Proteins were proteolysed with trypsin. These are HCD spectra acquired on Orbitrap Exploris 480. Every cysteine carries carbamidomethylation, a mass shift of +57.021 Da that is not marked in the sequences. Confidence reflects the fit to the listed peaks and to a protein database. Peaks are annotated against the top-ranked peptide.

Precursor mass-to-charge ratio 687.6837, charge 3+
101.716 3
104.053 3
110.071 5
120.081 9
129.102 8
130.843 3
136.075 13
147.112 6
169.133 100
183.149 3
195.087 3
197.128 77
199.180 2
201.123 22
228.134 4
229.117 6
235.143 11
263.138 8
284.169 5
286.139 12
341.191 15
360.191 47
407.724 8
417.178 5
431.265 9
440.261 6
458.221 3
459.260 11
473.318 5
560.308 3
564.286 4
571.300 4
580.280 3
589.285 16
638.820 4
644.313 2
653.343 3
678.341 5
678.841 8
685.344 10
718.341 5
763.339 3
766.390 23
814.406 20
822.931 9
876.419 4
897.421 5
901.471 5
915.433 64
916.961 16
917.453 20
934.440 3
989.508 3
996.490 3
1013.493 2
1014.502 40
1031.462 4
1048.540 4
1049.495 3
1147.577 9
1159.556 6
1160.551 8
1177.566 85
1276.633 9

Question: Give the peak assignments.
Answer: 104.053 is imm. M; 120.081 is imm. F; 129.102 is y1-H2O; 147.112 is y1; 201.123 is a2; 229.117 is b2; 286.139 is b3; 407.724 is y7++; 417.178 is b4; 473.318 is y4; 653.343 is y11++; 718.341 is int(PEKEFS); 766.390 is y13++; 822.931 is y14++; 901.471 is y8; 916.961 is y16++; 1013.493 is b9; 1048.540 is y9; 1160.551 is b10

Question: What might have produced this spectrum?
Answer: DLGMLPEKEFSPEDIRGK [99%]

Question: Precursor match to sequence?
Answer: Calculated m/z: 687.6822; error: +2.1 ppm.

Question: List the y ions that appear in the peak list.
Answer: y1, y4, y7, y8, y9, y11, y13, y14 and y16.